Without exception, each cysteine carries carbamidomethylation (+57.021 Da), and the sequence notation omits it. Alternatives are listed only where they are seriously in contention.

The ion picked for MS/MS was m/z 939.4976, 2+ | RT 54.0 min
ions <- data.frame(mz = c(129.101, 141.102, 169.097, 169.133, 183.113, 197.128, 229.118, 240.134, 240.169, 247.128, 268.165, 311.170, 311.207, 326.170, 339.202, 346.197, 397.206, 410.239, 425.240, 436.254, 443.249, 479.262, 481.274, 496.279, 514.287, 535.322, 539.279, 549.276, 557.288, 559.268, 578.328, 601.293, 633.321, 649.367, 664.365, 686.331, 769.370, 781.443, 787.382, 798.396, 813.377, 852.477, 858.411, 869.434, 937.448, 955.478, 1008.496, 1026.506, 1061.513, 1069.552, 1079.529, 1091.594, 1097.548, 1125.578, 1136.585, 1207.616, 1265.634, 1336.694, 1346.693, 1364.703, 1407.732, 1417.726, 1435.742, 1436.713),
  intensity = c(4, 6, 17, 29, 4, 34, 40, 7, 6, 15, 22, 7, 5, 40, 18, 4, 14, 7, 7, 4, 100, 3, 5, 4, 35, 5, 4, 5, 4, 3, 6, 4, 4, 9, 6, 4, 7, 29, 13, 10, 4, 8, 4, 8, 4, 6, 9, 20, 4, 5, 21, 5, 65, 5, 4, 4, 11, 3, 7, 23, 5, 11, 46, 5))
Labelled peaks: 141.102 is PA-CO internal | 169.097 is PA internal | 169.133 is PV-CO internal | 197.128 is PV internal | 229.118 is b2 | 240.134 is PAA internal | 247.128 is y2 | 268.165 is PAV internal | 311.170 is PAAA internal | 326.170 is PVE internal | 339.202 is APAV internal | 346.197 is y3 | 397.206 is APVE internal | 410.239 is b4-H2O | 425.240 is y4-H2O | 436.254 is PAVAP internal | 443.249 is y4 | 479.262 is PAAAPA internal | 496.279 is y5-H2O | 514.287 is y5 | 535.322 is PAVAPV internal | 539.279 is b5-H2O | 549.276 is b11++ | 557.288 is b5 | 633.321 is b13++ | 686.331 is b6 | 769.370 is b7-H2O | 781.443 is y8 | 787.382 is b7 | 852.477 is y9 | 955.478 is b9 | 1008.496 is b10-H2O | 1026.506 is b10 | 1069.552 is a11 | 1079.529 is b11-H2O | 1097.548 is b11 | 1265.634 is b13 | 1346.693 is b14-H2O | 1364.703 is b14 | 1417.726 is b15-H2O | 1435.742 is b15
Top hit: EVAKEETPAAAPAVAPVEV
Reliability: very high, 99%
Mods: none
Calculated mass: 1876.9782 Da
Precursor error: +1.3 ppm
Backbone bonds with an ion: 12 of 18
Source protein: Uncharacterized protein (SMACR_03483, A0A8S8ZQJ9)
Organism: Sordaria macrospora
Neutral mass: 1876.981 Da
Peptide ends: one end was not made by the enzyme
Order taken from the database: E1-V2, A3-E5, P8-A9, P12-A13, E18-V19

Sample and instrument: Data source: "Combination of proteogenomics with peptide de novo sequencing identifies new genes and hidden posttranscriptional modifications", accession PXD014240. Species sampled: Sordaria macrospora. Proteolysis was carried out with trypsin.